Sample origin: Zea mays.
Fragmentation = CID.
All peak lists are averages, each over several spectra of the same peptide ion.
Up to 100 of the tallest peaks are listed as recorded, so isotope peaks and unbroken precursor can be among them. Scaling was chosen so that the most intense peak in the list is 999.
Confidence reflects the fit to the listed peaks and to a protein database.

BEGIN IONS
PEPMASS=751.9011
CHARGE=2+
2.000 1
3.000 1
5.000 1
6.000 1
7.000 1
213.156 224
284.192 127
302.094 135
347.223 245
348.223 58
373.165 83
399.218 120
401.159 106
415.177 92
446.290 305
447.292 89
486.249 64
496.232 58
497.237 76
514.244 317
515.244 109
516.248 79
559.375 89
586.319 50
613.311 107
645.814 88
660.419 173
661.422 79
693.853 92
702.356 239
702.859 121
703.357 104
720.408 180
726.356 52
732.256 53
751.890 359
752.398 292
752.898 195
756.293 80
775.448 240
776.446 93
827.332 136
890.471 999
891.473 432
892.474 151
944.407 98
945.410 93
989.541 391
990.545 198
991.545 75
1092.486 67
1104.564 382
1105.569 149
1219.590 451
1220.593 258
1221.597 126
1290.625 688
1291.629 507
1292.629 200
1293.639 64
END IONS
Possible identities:
1. VLADDVDDTIVSIK	almost certain
Modified residues: none | Formula: C65H111N15O25 | Matched intensity: 92% | Bond coverage: 11 of 13
Fragment annotation: 890.471 y8, 1290.625 y12, 1291.629 y12 isotope, 1219.590 y11, 891.473 y8 isotope, 989.541 y9, 1104.564 y10, 751.890 prec++, 514.244 b5, 446.290 y4, 752.398 prec++ isotope, 1220.593 y11 isotope, 347.223 y3, 775.448 y7, 702.356 y13++, 213.156 b2, 1292.629 y12 2nd isotope, 990.545 y9 isotope, 752.898 prec++ 2nd isotope, 660.419 y6, 892.474 y8 2nd isotope, 1105.569 y10 isotope, 302.094 int. ADD, 284.192 b3, 1221.597 y11 2nd isotope, 702.859 y13++ isotope, 399.218 b4, 515.244 b5 isotope, 613.311 b6, 401.159 int. ADDV, 703.357 y13++ 2nd isotope, 944.407 b9, 945.410 b9 isotope, 776.446 y7 isotope, 415.177 int. LADD, 693.853 y13-NH3++, 447.292 y4 isotope, 559.375 y5, 645.814 y12++, 661.422 y6 isotope, 991.545 y9 2nd isotope, 1293.639 y12 3rd isotope, 486.249 a5, 348.223 y3 isotope, 496.232 b5-H2O